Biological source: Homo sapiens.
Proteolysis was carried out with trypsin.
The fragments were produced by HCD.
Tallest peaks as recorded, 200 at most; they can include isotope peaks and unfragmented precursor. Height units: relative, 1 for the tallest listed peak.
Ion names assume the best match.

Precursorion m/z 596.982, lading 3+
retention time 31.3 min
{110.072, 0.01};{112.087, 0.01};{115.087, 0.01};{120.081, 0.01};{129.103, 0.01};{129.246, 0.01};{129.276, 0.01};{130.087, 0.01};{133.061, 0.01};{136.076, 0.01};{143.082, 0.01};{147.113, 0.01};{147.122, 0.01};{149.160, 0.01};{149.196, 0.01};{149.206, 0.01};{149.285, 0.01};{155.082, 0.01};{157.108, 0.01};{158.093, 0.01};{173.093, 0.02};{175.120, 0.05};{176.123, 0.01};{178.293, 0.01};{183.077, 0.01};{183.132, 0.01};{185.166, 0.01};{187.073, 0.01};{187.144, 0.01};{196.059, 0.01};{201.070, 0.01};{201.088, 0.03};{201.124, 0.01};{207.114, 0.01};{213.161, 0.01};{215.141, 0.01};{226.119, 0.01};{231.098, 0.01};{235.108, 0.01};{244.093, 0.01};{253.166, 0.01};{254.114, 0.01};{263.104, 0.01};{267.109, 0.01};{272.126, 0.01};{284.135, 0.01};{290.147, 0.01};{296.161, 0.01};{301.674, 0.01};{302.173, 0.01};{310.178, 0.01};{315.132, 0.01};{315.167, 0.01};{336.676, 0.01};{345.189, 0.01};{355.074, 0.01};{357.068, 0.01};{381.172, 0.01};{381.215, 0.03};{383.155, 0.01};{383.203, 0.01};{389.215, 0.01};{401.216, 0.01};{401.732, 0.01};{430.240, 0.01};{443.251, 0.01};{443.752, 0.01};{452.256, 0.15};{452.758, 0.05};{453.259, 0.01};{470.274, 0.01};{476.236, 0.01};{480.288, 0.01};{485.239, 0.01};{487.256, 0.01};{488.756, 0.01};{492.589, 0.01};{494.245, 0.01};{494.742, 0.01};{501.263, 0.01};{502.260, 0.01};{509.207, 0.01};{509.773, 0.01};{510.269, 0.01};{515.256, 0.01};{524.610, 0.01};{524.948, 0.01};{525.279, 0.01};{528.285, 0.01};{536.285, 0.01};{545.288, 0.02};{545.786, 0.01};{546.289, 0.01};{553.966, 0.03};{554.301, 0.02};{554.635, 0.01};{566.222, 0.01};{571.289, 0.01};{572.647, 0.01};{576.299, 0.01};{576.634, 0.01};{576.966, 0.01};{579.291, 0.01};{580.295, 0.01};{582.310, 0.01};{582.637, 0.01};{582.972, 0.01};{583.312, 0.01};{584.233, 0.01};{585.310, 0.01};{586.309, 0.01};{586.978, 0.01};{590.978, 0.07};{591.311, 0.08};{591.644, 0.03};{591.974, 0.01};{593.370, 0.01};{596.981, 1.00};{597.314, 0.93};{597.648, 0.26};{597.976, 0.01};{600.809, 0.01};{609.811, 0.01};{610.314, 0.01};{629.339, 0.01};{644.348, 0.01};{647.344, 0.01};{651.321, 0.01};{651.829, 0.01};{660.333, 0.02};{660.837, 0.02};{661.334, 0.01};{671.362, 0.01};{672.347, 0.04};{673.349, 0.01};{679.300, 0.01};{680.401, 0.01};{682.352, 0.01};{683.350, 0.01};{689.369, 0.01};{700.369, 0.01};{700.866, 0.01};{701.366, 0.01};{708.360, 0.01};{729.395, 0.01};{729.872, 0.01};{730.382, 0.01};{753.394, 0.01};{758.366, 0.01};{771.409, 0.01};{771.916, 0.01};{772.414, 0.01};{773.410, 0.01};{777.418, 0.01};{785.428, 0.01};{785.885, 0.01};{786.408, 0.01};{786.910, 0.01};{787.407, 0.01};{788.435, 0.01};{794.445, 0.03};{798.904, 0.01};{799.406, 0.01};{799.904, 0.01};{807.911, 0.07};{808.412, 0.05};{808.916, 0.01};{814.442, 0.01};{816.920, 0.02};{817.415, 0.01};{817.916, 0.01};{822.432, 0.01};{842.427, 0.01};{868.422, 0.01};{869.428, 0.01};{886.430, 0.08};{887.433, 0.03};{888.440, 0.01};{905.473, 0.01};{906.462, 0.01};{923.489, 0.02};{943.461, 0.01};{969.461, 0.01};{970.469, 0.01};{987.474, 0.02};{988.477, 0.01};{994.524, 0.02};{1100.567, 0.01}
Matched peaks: 175.12 [y1 +R], 290.15 [y2 +D], 389.22 [y3 +V], 301.67 [y5++ +GR], 689.37 [y6 +S], 345.19 [y6++], 401.73 [y7++ +I], 452.26 [y8++ +T], 509.77 [y9++ +D], 545.29 [y10++ +A], 609.81 [y11++ +E], 660.33 [y12++ +T], 492.59 [y13+++ +R], 553.97 [y15+++ +AL], 201.09 [b2 +EA], 470.27 [b4 +LR], 700.37 [b6 +TE], 771.41 [b7 +A], 886.43 [b8 +D], 987.47 [b9 +T], 494.25 [b9++], 1100.57 [b10 +I], 807.91 [b15++], 157.11 [y1-H2O], 158.09 [y1-NH3], 528.29 [y4-NH3], 585.31 [y5-NH3], 671.36 [y6-H2O], 672.35 [y6-NH3], 336.68 [y6-NH3++], 785.43 [y7-NH3], 443.25 [y8-H2O++], 501.26 [y9-NH3++], 536.29 [y10-H2O++], 600.81 [y11-H2O++], 651.32 [y12-H2O++], 651.83 [y12-NH3++], 729.87 [y13-NH3++], 786.41 [y14-NH3++], 183.08 [b2-H2O], 296.16 [b3-H2O], 682.35 [b6-H2O], 753.39 [b7-H2O], 868.42 [b8-H2O], 969.46 [b9-H2O], 485.24 [b9-H2O++], 798.90 [b15-H2O++], 799.41 [b15-NH3++], 173.09 [a2], 590.98 [precursor-H2O+++], 596.98 [precursor+++], 187.07 [int(AD)], 187.14 [int(TI-CO)], 201.12 [int(IS)], 215.14 [int(TI)], 231.10 [int(TE)], 302.17 [int(TIS)], 112.09 [immonium R-NH3], 176.12 [y1 13C], 443.75 [y8-H2O++ 13C], 452.76 [y8++ 13C], 453.26 [y8++ 13C2], 494.74 [b9++ 13C], 545.79 [y10++ 13C], 546.29 [y10++ 13C2], 554.30 [y15+++ 13C], 554.64 [y15+++ 13C2], 586.31 [y5-NH3 13C], 591.31 [precursor-H2O+++ 13C], 591.64 [precursor-H2O+++ 13C2], 591.97 [precursor-H2O+++ 13C3], 597.31 [precursor+++ 13C], 597.65 [precursor+++ 13C2], 610.31 [y11++ 13C], 660.84 [y12++ 13C], 661.33 [y12++ 13C2], 673.35 [y6-NH3 13C], 683.35 [b6-H2O 13C], 701.37 [b6 13C], 786.91 [y14-NH3++ 13C], 787.41 [y14-NH3++ 13C2], 799.90 [b15-NH3++ 13C], 808.41 [b15++ 13C], 808.92 [b15++ 13C2], 869.43 [b8-H2O 13C], 887.43 [b8 13C], 888.44 [b8 13C2], 970.47 [b9-H2O 13C], 988.48 [b9 13C]
Possible identities:
* EALRTEADTISGRVDR	0.99
Modifications: none | Chemical formula: C72H125N25O28 | Monoisotopic mass: 1787.9126 Da | Protein match: Olfactomedin-like protein 3 (OLFML3, Q9NRN5) | Location: 74-89 | Organism: Homo sapiens | Observed mass: 1787.924 Da | Residues whose order the peaks leave open: G12-R13